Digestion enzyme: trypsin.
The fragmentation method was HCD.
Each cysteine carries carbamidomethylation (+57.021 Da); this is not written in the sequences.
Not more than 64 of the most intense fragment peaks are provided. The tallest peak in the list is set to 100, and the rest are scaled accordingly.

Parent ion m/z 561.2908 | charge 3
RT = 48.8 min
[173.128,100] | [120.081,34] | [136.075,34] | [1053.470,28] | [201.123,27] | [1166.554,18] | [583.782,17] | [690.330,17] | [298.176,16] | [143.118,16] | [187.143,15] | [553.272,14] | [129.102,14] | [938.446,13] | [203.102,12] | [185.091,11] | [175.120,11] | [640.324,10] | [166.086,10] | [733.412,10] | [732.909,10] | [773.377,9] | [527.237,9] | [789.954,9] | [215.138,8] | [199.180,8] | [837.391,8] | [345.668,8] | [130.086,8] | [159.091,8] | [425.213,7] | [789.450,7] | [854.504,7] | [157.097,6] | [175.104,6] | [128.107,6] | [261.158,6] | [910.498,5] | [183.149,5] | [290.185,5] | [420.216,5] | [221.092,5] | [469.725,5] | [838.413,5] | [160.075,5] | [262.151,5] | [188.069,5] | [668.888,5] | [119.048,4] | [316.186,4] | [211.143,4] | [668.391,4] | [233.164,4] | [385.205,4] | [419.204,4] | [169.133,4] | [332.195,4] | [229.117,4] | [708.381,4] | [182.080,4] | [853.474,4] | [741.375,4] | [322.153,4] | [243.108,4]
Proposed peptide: SITTIIDTFHQYSR
ID confidence: 99%
Runners-up: none in contention
PTMs: none
Molecular formula: C75H116N20O24
Theoretical neutral mass: 1680.8471 Da
Matched intensity: 66%
Measured neutral mass: 1680.851 Da
Order not shown by the fragments: S1-I2
Explained peaks:
m/z 120.081: immonium F
m/z 136.075: immonium Y
m/z 173.128: a2
m/z 175.120: y1
m/z 185.091: internal-TT-H2O
m/z 187.143: internal-IT-CO
m/z 201.123: b2
m/z 203.102: internal-TT
m/z 215.138: internal-IT
m/z 229.117: internal-ID
m/z 262.151: y2
m/z 298.176: internal-ITT-H2O
m/z 316.186: internal-ITT
m/z 345.668: y5++
m/z 385.205: b4-H2O
m/z 419.204: y6++
m/z 425.213: y3
m/z 469.725: y7++
m/z 527.237: y8++
m/z 553.272: y4
m/z 583.782: y9++
m/z 640.324: y10++
m/z 690.330: y5
m/z 741.375: y12++
m/z 837.391: y6
m/z 938.446: y7
m/z 1053.470: y8
m/z 1166.554: y9